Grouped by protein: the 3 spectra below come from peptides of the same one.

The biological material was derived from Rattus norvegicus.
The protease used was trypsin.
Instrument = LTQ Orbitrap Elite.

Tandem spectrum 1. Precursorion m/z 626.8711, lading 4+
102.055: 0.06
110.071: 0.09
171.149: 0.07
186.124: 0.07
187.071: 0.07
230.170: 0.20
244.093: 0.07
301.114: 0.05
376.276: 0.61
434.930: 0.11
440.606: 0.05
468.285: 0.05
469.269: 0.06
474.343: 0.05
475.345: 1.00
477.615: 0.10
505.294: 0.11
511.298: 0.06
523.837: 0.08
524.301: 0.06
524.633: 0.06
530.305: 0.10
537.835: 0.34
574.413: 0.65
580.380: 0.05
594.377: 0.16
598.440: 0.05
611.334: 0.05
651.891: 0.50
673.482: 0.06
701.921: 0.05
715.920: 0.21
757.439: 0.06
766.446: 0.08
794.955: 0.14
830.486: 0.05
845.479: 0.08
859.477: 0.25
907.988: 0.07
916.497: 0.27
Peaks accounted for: 102.055 = imm. E, 110.071 = imm. H, 187.071 = GE internal, 230.170 = whole tag, 244.093 = DQ internal, 301.114 = GEN internal, 376.276 = y1+, 434.930 = b9+++, 475.345 = y2+, 477.615 = b10+++, 511.298 = b11+++, 530.305 = b12+++, 537.835 = b7++, 574.413 = y3+, 594.377 = b8++, 611.334 = b14+++, 651.891 = b9++, 673.482 = y4+, 715.920 = b10++, 757.439 = b11-H2O++, 766.446 = b11++, 794.955 = b12++, 859.477 = b13++, 907.988 = b14-NH3++, 916.497 = b14++
Putative peptide: (tmt)-LERPVIHIDQTGENVVVK(tmt)
Reliability: 0.99

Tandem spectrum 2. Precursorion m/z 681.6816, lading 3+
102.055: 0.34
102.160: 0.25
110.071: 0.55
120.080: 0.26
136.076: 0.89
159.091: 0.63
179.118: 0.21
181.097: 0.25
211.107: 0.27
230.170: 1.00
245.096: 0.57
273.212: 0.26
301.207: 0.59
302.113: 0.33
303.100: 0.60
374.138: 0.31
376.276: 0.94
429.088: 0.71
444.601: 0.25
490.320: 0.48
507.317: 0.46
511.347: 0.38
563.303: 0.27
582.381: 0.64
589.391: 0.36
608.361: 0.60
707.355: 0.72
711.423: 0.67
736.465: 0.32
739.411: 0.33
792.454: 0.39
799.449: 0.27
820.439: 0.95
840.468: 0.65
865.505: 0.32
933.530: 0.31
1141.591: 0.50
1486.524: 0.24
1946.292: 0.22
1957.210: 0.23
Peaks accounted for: 102.055 = imm. E, 136.076 = imm. Y, 159.091 = imm. W, 230.170 = whole tag, 273.212 = a1+, 301.207 = b1+, 302.113 = WD internal, 376.276 = y1+, 507.317 = y2+, 511.347 = b3+, 582.381 = b4+, 608.361 = y3+, 711.423 = b5+, 739.411 = y4+, 840.468 = b6+
Putative peptide: (tmt)-APLAEEWDYMTMK(tmt)
Reliability: 0.99

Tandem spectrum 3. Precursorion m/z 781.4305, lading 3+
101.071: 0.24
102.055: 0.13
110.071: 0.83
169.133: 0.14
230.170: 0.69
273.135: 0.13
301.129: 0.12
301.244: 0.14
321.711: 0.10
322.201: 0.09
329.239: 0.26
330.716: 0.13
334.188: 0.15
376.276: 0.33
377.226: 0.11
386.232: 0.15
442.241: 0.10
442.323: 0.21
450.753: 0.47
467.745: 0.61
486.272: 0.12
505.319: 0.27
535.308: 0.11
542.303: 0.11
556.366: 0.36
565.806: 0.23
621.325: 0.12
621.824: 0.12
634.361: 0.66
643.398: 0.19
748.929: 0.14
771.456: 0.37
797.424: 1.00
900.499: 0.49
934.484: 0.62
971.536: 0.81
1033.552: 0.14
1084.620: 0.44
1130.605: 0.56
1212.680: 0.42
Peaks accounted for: 101.071 = imm. Q, 102.055 = imm. E, 110.071 = imm. H, 230.170 = whole tag, 273.135 = HY-CO internal, 301.129 = HY internal, 301.244 = a1+, 329.239 = b1+, 334.188 = PVH internal, 376.276 = y1+, 442.323 = b2+, 467.745 = y5++, 505.319 = y2+, 556.366 = b3+, 565.806 = y7++, 621.325 = y8-NH3++, 621.824 = y8-NH3++ M+1, 634.361 = y3+, 643.398 = b4+, 771.456 = b5+, 797.424 = y4+, 900.499 = b6+, 934.484 = y5+, 971.536 = b7+, 1033.552 = y6+, 1084.620 = b8+, 1130.605 = y7+, 1212.680 = b9+
Putative peptide: (tmt)-VLNSQEALQPVHYEEK(tmt)
Reliability: 0.99

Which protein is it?
Amine oxidase [flavin-containing] B (Maob, P19643).

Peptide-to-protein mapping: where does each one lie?
APLAEEWDYMTMK (137-149), LERPVIHIDQTGENVVVK (231-248), VLNSQEALQPVHYEEK (371-386).

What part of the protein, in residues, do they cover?
9% (47 of 520 residues).